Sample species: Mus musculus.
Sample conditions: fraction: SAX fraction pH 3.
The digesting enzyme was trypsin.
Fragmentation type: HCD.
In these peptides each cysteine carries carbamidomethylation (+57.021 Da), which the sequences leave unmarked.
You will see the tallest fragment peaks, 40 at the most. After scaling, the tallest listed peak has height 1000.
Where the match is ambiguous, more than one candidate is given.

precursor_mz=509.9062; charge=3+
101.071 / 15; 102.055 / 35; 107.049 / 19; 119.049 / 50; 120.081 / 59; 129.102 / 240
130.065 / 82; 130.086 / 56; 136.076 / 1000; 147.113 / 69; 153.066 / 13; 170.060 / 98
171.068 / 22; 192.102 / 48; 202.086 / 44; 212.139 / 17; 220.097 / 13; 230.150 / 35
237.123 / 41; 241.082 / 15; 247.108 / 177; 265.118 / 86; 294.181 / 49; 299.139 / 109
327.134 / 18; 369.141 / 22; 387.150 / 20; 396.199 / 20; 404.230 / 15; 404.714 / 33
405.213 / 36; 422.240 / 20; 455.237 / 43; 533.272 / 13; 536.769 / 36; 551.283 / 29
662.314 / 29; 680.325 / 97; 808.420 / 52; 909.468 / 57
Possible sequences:
1. EYYYTKEEQFK (0.99)
Matched intensity: 79% | Bond coverage: 8 of 10 | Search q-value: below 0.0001 | Neutral mass: 1526.697 Da | Order not shown by the fragments: E1-Y3
Fragment assignments: immonium Q (101.071), a1 (102.055), immonium F (120.081), y1-18 (129.102), y1-17 (130.086), immonium Y (136.076), y1 (147.113), internal-TK-18 (212.139), internal-TK (230.150), a2 (265.118), y2 (294.181), internal-YY-28 (299.139), internal-YY (327.134), internal-EEQ-18 (369.141), internal-EEQ (387.150), y6-17(2+) (396.199), y3-18 (404.230), y6(2+) (404.714), y3-17 (405.213), y3 (422.240), y7(2+) (455.237), y4-18 (533.272), y8(2+) (536.769), y4 (551.283), y5-18 (662.314), y5 (680.325), y6 (808.420), y7 (909.468)